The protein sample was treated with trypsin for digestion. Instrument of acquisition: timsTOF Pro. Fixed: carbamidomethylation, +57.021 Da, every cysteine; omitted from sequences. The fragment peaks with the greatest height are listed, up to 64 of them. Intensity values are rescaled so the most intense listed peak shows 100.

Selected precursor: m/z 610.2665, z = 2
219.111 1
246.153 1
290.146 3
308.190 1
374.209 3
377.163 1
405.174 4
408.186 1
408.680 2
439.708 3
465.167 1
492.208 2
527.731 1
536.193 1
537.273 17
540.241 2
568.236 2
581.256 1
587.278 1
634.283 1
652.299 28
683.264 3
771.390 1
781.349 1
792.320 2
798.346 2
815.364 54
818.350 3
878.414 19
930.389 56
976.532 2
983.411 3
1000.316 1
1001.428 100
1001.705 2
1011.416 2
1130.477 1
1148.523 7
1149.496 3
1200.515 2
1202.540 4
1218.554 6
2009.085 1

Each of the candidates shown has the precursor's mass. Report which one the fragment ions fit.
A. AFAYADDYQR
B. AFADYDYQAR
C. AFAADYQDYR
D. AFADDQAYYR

Answer: B
The matched b and y ions number 5 for A, 13 for B, 5 for C and 8 for D.

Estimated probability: 0.99
Identified fragments: 1001.428: y8, 930.389: y7, 815.364: y6, 652.299: y5, 537.273: y4, 405.174: b4, 683.264: b6, 374.209: y3, 290.146: b3, 983.411: y8-18, 540.241: a5, 492.208: y8-18^2, 568.236: b5, 798.346: y6-17, 219.111: b2, 634.283: y5-18, 1130.477: y9-18, 408.186: y6^2, 246.153: y2